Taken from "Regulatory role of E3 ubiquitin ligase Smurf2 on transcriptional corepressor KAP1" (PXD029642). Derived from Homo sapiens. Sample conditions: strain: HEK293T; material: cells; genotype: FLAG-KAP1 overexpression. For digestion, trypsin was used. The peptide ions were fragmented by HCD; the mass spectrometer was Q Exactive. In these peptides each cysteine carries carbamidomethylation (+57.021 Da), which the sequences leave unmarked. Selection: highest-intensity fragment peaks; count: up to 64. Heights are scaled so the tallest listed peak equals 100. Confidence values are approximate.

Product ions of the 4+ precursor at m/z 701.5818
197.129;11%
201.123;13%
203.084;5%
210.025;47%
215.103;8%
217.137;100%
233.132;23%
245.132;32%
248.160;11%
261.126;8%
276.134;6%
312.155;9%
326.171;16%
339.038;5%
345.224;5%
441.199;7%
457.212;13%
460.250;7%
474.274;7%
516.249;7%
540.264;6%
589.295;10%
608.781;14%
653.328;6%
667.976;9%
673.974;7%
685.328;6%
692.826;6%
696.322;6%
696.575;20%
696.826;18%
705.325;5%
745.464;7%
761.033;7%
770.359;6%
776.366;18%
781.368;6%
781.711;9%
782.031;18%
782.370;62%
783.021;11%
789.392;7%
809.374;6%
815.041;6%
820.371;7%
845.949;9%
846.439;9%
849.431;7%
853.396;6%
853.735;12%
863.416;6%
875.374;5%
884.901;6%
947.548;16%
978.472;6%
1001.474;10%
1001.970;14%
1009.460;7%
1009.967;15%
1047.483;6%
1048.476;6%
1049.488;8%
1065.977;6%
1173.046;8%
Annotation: no ion series assigned
Suggested sequence: not identified
Measured neutral mass: 2802.298 Da